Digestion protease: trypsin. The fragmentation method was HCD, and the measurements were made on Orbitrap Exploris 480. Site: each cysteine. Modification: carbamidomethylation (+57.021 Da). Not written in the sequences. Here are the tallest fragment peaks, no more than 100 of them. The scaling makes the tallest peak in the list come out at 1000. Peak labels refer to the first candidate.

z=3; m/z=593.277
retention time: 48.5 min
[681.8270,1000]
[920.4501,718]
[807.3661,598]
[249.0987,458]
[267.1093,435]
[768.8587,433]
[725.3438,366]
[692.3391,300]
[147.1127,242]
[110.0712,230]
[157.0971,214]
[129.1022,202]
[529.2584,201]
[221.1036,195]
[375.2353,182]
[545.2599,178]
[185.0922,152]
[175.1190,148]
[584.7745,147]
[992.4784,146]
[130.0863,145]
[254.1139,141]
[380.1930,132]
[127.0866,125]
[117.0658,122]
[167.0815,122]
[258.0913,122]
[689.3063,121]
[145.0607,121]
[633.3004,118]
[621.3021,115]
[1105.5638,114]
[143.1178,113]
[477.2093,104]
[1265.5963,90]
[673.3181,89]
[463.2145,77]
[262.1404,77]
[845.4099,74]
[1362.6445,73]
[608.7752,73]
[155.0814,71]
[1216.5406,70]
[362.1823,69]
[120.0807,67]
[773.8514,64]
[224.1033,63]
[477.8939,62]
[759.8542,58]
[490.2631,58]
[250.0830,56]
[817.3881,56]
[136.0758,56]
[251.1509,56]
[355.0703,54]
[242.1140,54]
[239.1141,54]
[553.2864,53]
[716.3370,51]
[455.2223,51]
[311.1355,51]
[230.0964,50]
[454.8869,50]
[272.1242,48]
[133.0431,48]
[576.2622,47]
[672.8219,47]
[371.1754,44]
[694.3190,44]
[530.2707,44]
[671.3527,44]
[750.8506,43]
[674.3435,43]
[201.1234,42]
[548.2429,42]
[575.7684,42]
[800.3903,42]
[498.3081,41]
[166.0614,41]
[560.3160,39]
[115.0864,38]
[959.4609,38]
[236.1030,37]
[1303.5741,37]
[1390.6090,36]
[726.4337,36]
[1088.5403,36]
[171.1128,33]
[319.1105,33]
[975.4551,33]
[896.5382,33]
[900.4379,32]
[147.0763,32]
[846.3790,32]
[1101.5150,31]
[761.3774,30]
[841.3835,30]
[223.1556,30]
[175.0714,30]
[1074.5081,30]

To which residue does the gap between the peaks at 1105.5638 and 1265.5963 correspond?
The match is cysteine (C) with carbamidomethylation: gap 160.0325, residue mass 160.0306.

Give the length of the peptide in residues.
It has 16 residues.

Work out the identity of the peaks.
a2 at 117.07, imm. F at 120.08, int. GP-CO at 127.09, y1-H2O at 129.10, y1-NH3 at 130.09, imm. C(cam) at 133.04, b2 at 145.06, int. SS-CO at 147.08, y1 at 147.11, int. GP at 155.08, int. PS-CO at 157.10, int. PS-H2O at 167.08, int. SS at 175.07, int. PS at 185.09, b3-H2O at 224.10, int. PC-CO at 230.10, b3 at 242.11, int. PSS-H2O at 254.11, int. PC at 258.09, y2 at 262.14, int. PSS at 272.12, b4-H2O at 311.14, int. PCI at 371.18, y4 at 463.21, int. FRPE at 530.27, b10++ at 545.26, y9++ at 553.29, y10++ at 633.30, y11-H2O++ at 672.82, y11-NH3++ at 673.32, int. PCIFR at 674.34, y11++ at 681.83, y6 at 689.31, y12-H2O++ at 716.34, y12++ at 725.34, y13-H2O++ at 759.85, y13++ at 768.86, y14++ at 817.39, y7 at 845.41, y8-NH3 at 975.46, y8 at 992.48, y9-NH3 at 1088.54, y9 at 1105.56, y10 at 1265.60, y11 at 1362.64

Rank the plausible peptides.
SGPSSPCIFRPESNDK
ID confidence: high